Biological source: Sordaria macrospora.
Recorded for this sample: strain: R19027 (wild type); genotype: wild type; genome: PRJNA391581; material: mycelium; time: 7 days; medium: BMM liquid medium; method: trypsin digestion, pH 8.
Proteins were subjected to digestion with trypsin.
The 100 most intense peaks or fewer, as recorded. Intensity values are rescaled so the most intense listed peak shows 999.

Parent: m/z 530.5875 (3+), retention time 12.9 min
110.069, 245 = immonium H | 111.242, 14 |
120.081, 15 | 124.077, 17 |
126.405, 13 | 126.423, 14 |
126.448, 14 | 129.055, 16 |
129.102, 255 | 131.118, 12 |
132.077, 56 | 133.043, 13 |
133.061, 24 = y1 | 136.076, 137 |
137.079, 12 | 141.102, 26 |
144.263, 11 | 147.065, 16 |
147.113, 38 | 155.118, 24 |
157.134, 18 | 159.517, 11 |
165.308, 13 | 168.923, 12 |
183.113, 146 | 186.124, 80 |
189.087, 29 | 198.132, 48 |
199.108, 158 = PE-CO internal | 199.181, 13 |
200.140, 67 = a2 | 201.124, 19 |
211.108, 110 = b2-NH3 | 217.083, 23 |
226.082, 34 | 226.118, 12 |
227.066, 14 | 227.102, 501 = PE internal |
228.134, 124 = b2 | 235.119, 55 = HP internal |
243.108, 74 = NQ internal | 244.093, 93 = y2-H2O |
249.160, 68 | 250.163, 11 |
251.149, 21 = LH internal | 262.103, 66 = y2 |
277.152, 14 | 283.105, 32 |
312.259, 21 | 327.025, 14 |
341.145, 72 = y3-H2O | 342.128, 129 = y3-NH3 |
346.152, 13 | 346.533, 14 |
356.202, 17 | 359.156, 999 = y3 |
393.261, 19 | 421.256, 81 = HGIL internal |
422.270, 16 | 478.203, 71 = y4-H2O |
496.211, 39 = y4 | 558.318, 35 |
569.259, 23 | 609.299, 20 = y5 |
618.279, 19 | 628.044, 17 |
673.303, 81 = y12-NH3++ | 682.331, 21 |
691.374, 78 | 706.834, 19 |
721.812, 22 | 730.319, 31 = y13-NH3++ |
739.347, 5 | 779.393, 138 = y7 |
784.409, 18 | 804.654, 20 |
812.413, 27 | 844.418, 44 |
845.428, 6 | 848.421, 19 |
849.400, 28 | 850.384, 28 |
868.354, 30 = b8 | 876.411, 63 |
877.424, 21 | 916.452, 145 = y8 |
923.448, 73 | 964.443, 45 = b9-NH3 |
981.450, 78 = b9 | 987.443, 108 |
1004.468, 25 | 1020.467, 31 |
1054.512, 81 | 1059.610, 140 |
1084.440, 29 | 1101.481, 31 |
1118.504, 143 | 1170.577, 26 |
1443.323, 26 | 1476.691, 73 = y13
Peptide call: INQGNM(+15.99)HGILHPEN
Confidence in the match: confident
Competing matches: none
Modifications: oxidation on M6; Intensity explained: 58%; Bonds covered: 10 of 13; Measured neutral mass: 1588.741 Da; Order not shown by the fragments: Q3-M6